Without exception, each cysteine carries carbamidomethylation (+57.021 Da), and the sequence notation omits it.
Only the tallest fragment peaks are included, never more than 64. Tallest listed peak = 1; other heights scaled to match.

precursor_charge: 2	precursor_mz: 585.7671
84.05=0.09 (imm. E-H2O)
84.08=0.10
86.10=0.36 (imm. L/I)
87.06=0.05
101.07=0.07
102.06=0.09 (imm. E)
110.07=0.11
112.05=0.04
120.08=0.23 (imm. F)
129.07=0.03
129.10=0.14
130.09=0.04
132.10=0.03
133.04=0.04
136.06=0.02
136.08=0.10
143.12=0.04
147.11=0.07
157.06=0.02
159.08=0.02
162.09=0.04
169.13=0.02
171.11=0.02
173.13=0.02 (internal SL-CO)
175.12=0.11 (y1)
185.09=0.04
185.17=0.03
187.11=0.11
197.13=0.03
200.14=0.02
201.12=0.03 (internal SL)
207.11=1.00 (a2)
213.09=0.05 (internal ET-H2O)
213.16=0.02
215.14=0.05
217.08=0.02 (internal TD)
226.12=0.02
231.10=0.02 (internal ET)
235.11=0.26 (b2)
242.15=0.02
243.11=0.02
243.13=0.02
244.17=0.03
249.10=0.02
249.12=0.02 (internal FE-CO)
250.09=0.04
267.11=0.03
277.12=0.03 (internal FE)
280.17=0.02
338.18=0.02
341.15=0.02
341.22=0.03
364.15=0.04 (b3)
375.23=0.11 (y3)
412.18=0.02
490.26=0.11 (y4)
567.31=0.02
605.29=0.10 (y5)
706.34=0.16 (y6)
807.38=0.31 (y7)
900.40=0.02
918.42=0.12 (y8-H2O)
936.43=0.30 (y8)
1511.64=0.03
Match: SFETTDDSLR (secure, 99%)
Modifications: none | Elemental formula: C48H75N13O21 | Calculated monoisotopic mass: 1169.5200 Da | Precursor error: -0.3 ppm | Matched intensity: 68% | Precursor neutral mass: 1169.520 Da | Termini: one end was not made by the enzyme | Stretches of unproven order: S1-F2, S8-L9

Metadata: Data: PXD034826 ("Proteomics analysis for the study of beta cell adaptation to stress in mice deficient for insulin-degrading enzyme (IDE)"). Source species: Mus musculus. The sample: strain: NOD; material: pancreatic islets. The protease used was trypsin. What were the spectra measured on? timsTOF. These are deconvoluted peaks, so an ion of higher charge, the precursor included, can appear at its 1+ m/z.